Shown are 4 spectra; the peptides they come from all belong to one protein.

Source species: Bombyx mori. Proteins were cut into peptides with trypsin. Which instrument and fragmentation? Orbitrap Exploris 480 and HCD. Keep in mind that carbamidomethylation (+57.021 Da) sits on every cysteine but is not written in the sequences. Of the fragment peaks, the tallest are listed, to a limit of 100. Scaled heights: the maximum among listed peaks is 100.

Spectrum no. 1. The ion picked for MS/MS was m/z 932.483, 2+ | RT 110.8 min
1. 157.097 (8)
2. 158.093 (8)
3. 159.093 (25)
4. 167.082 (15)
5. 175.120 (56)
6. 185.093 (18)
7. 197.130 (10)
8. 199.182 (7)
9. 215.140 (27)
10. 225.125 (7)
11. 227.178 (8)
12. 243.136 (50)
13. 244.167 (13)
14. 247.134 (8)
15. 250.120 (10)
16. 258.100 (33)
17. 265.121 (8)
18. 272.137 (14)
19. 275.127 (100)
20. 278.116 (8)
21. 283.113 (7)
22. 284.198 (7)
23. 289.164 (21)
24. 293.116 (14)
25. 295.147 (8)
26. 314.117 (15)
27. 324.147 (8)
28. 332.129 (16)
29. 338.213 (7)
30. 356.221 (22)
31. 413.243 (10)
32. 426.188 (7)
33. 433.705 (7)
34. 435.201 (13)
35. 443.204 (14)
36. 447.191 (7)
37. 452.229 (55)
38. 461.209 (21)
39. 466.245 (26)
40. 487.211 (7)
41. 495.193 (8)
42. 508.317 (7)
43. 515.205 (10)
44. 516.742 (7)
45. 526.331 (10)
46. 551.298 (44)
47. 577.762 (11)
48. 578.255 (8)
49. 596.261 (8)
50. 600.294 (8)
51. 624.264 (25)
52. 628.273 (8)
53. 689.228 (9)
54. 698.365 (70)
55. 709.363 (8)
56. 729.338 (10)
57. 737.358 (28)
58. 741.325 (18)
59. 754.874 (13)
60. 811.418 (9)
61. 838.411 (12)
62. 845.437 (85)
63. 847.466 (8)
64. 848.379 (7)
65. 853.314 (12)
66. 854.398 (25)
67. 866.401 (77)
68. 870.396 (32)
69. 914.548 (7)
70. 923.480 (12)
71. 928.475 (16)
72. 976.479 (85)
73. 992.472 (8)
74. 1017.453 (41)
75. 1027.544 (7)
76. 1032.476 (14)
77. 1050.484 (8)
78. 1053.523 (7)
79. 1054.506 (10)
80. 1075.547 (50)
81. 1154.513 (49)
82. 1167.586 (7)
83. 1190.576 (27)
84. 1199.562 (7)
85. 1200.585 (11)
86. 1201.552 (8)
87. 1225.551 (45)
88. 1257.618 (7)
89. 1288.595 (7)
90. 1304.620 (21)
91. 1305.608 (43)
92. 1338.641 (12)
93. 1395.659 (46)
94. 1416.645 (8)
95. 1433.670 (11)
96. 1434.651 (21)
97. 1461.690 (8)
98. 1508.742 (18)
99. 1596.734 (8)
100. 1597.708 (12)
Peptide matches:
  ELLLGLAHYLCDQYR | 99%
Labelled peaks: y1-NH3 at 158.093, y1 at 175.120, a2 at 215.140, b2-H2O at 225.125, b2 at 243.136, internal-LLG at 284.198, b3-H2O at 338.213, b3 at 356.221, y3 at 466.245, b5-H2O at 508.317, b5 at 526.331, y8(2+) at 577.762, y12(2+) at 754.874, y13(2+) at 811.418, precursor-H2O(2+) at 923.480, y7 at 1017.453, y8 at 1154.513, y9 at 1225.551, y10 at 1338.641, y11 at 1395.659, y12 at 1508.742

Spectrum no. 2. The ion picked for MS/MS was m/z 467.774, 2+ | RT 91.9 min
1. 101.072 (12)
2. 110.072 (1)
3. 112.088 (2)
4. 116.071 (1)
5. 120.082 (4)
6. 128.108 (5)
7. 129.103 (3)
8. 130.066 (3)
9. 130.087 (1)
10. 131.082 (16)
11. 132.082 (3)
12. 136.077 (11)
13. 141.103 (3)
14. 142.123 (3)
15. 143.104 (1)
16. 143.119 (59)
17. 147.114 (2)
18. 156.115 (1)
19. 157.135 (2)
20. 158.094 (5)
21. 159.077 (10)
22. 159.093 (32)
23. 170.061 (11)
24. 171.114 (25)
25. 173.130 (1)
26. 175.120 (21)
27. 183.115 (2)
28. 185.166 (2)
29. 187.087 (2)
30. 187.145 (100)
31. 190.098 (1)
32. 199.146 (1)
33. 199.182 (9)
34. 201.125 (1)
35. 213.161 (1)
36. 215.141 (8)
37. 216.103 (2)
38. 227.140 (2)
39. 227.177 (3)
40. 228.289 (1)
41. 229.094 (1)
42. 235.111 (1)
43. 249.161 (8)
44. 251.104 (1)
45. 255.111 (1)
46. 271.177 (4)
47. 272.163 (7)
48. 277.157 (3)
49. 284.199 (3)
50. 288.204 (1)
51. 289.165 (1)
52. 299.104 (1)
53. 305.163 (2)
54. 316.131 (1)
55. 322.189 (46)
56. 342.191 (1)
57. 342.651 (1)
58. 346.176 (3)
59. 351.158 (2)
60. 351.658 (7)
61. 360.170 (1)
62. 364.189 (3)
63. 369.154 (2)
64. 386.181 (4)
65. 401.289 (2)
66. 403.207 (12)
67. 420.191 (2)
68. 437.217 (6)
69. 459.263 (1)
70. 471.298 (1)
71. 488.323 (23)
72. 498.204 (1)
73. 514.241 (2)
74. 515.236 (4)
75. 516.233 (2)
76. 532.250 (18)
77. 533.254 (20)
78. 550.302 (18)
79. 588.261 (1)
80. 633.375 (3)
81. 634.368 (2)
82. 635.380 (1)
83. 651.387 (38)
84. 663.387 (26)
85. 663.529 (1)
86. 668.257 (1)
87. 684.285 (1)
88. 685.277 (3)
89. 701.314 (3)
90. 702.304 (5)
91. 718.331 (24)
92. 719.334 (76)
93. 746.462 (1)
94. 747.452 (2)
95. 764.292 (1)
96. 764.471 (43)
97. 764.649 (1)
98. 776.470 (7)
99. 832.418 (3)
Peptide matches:
  SAIILDFR | 99%
Labelled peaks: imm R-NH3 at 112.088, imm F at 120.082, a2 at 131.082, y1-NH3 at 158.094, b2 at 159.077, y1 at 175.120, b3 at 272.163, y2-NH3 at 305.163, y2 at 322.189, y3-NH3 at 420.191, y3 at 437.217, precursor-NH3(2+) at 459.263, y4 at 550.302, y5 at 663.387, y6 at 776.470

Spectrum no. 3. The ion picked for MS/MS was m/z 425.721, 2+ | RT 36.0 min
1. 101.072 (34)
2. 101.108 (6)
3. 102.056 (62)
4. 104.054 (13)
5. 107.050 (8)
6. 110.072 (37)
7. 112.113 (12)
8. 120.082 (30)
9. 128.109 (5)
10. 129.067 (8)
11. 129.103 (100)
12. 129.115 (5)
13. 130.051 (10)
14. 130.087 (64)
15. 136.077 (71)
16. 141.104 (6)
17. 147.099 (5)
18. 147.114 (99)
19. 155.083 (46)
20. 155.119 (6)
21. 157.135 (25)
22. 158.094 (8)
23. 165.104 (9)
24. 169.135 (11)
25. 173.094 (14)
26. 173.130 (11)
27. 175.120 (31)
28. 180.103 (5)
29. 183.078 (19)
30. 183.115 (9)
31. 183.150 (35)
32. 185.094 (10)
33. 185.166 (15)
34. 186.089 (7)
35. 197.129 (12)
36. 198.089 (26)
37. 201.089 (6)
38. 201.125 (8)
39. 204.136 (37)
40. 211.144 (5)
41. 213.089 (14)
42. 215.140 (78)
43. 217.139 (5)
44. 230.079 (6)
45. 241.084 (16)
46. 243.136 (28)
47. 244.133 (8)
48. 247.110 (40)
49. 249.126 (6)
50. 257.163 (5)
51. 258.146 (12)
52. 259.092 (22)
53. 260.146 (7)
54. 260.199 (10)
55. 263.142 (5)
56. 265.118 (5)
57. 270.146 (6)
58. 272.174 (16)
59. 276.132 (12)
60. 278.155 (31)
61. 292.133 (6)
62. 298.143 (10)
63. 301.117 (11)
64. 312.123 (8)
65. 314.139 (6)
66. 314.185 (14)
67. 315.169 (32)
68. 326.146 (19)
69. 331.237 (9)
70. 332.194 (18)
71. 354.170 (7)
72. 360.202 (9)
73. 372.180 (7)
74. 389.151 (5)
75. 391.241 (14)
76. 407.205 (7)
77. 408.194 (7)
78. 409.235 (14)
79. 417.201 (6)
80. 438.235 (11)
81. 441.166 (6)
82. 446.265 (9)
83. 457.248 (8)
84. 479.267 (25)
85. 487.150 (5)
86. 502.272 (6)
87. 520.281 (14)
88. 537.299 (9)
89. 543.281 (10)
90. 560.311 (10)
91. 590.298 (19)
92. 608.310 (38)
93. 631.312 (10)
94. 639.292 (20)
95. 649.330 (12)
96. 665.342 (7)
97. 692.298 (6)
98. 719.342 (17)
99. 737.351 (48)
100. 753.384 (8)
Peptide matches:
  LEEFQGK | 99%
Labelled peaks: imm Q at 101.072, imm K at 101.108, imm E at 102.056, imm F at 120.082, y1-H2O at 129.103, y1-NH3 at 130.087, y1 at 147.114, y2 at 204.136, a2 at 215.140, b2 at 243.136, y3-H2O at 314.185, y3-NH3 at 315.169, y3 at 332.194, b3-H2O at 354.170, b3 at 372.180, y4 at 479.267, y5-H2O at 590.298, y5 at 608.310, y6-H2O at 719.342, y6 at 737.351

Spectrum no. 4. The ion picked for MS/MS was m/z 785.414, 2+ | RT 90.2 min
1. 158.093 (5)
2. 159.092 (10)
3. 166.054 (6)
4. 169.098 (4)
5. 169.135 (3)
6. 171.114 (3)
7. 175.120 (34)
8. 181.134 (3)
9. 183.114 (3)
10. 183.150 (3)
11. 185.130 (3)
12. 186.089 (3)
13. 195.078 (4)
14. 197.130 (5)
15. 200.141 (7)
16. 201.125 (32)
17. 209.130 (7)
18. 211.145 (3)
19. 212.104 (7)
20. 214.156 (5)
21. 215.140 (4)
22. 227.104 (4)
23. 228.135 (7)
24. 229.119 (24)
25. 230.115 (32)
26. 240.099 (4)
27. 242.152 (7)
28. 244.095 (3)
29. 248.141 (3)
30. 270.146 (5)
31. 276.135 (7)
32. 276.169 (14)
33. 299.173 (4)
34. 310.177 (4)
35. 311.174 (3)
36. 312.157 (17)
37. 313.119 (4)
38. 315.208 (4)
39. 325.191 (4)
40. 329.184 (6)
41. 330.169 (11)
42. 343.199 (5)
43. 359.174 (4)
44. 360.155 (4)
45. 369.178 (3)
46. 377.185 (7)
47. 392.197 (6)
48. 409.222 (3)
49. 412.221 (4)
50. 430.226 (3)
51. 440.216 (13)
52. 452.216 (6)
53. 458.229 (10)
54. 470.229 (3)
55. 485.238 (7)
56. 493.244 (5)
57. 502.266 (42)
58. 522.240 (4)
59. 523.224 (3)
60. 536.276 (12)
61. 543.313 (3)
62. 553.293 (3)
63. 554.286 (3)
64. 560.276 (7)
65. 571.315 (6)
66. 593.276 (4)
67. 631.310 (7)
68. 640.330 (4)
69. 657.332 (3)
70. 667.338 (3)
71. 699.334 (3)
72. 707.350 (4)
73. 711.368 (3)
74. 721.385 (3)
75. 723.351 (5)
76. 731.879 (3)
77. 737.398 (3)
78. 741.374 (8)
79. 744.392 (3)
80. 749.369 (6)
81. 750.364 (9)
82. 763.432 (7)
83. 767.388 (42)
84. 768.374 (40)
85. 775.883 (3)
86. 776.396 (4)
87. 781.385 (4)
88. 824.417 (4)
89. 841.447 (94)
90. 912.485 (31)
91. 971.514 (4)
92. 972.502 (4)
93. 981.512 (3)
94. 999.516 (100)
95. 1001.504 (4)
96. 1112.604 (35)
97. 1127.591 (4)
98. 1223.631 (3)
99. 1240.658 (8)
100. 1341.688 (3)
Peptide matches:
  DLTQLSAPLEPETR | 99%
Labelled peaks: y1-NH3 at 158.093, internal-AP at 169.098, y1 at 175.120, internal-PL-CO at 183.150, internal-LT-H2O at 197.130, a2 at 201.125, internal-PL at 211.145, internal-TQ-H2O at 212.104, internal-QL-CO at 214.156, internal-LT at 215.140, internal-EP at 227.104, b2 at 229.119, internal-TQ at 230.115, internal-QL at 242.152, y2 at 276.169, internal-QLS-H2O at 311.174, b3-H2O at 312.157, internal-LTQ-H2O at 325.191, internal-QLS at 329.184, b3 at 330.169, internal-LTQ at 343.199, y7-H2O(2+) at 412.221, b4-H2O at 440.216, b4 at 458.229, y4-NH3 at 485.238, y4 at 502.266, b5-NH3 at 554.286, b5 at 571.315, y5 at 631.310, b6-H2O at 640.330, internal-PLEPET at 667.338, b7-H2O at 711.368, y6 at 744.392, y7-NH3 at 824.417, y7 at 841.447, y8 at 912.485, y9-H2O at 981.512, y9 at 999.516, y10 at 1112.604, y11-NH3 at 1223.631, y11 at 1240.658

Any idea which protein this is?
Peptidase M14 domain-containing protein (101740426, A0A8R2R947).

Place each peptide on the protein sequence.
ELLLGLAHYLCDQYR (93-107), DLTQLSAPLEPETR (184-197), SAIILDFR (423-430), LEEFQGK (431-437).

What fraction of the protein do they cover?
covered=44; length=483 residues; coverage=9%